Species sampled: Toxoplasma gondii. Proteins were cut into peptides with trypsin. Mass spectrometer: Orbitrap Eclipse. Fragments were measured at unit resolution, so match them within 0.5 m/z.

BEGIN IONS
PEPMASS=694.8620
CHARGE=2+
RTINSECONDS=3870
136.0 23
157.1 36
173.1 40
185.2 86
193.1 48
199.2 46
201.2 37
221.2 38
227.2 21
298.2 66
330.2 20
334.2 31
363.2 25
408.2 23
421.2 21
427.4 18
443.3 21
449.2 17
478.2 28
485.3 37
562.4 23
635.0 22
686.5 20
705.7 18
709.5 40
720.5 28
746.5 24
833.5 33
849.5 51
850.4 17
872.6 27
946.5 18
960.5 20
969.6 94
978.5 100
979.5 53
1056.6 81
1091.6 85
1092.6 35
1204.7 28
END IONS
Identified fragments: 363.2 (y(3)) | 478.2 (y(4)) | 720.5 (y(6)) | 849.5 (y(7)) | 978.5 (y(8)) | 1091.6 (y(9)) | 1204.7 (y(10)) | 185.2 (b(2)) | 298.2 (b(3)) | 960.5 (y(8)-H2O) | 157.1 (a(2)) | 850.4 (y(7) isotope) | 979.5 (y(8) isotope) | 1092.6 (y(9) isotope)
Sequences that fit:
1) LALIEEEIDSEK (confidence 0.99)
Elemental formula: C60H101N13O24
Mass error: +0.9 ppm
Cleavages seen: 7 of 11
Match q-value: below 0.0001
From protein: Uncharacterized protein (TGME49_220370, S8F8Q9)
Protein positions: 672-683
Organism: Toxoplasma gondii
Order not shown by the fragments: L1-A2, E7-I8, S10-K12